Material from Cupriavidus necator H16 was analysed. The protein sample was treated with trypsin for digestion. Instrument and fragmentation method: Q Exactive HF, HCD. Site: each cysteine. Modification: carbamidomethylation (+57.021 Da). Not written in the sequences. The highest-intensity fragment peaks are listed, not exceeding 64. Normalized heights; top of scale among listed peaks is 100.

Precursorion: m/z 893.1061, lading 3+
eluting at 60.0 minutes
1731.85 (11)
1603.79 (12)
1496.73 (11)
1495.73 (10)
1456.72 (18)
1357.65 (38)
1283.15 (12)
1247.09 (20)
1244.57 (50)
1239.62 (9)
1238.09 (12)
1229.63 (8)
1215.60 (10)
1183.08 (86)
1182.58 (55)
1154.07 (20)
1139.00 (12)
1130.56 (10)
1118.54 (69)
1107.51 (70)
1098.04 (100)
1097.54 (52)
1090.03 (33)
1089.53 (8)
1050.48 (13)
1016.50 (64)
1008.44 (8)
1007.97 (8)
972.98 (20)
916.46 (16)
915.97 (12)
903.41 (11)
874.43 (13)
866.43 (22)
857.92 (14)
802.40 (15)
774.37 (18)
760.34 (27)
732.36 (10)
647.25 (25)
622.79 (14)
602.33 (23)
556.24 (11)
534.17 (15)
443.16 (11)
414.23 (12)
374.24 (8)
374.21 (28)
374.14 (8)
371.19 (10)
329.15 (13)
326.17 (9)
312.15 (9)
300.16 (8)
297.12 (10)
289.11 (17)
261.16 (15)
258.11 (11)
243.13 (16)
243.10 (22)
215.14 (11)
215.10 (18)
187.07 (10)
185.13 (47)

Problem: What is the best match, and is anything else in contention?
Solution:
- ALEGAGFSNVQFVLHGFEGDLDAQR | 99%

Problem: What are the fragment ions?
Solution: 1183.08: y22^2+ iso1, 1107.51: y10, 1118.54: y20^2+, 1016.50: y18^2+, 1182.58: y22^2+, 1244.57: y11, 185.13: b2, 1357.65: y12, 1090.03: y19^2+, 374.21: y3, 602.33: y5, 866.43: y15^2+, 1247.09: y23^2+, 1154.07: y21^2+, 972.98: y17^2+, 774.37: y7, 1456.72: y13, 243.13: int LE, 916.46: y16^2+ iso1, 802.40: y14^2+, 857.92: y15-17^2+, 622.79: y11^2+, 1050.48: y9, 1603.79: y14, 1238.09: y23-18^2+, 915.97: y16^2+, 215.14: int LE-28, 903.41: y8, 258.11: int EGA, 1731.85: y15, 371.19: b4, 187.07: int EG, 300.16: int LEG

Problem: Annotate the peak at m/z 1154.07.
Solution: m/z 1154.07 is labelled y21^2+, which refers to the last 21 residues (AGFSNVQFVLHGFEGDLDAQR), charge 2+.

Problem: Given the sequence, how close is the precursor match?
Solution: The m/z should be 893.1050 in theory, so the error is +1.2 ppm.

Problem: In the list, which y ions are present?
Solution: y3, y5, y7, y8, y9, y10, y11, y12, y13, y14, y15, y16, y17, y18, y19, y20, y21, y22 and y23.